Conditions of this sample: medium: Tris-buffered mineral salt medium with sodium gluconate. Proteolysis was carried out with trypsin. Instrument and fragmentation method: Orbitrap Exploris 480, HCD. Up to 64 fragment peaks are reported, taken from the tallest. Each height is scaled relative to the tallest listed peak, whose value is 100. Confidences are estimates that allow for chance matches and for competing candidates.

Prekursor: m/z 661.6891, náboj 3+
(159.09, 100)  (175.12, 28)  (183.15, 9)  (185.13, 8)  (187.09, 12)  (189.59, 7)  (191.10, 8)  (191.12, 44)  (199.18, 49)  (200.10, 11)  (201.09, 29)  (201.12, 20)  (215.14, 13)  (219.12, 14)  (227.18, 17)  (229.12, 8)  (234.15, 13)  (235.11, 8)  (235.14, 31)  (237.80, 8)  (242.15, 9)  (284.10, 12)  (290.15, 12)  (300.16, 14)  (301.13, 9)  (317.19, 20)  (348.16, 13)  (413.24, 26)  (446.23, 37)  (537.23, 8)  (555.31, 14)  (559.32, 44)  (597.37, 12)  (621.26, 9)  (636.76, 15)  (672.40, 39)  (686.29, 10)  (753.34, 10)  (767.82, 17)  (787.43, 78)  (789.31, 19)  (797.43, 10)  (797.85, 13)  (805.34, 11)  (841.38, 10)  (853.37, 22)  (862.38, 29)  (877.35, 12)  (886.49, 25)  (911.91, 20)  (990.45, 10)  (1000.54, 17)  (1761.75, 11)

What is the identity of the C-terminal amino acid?
Arginine, R.

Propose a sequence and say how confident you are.
LLADIAAEWNVDLLEAAR
Confidence in the match: 0.99

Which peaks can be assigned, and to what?
* 159.09 = imm W
* 787.43 = y7
* 199.18 = a2
* 559.32 = y5
* 672.40 = y6
* 446.23 = y4
* 201.09 = internal AE
* 175.12 = y1
* 413.24 = b4
* 886.49 = y8
* 201.12 = internal DI-28
* 317.19 = y3
* 1000.54 = y9
* 227.18 = b2
* 597.37 = b6
* 797.43 = b8
* 301.13 = internal WN
* 185.13 = internal LA
* 229.12 = internal DI

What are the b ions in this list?
b2, b4, b6 and b8.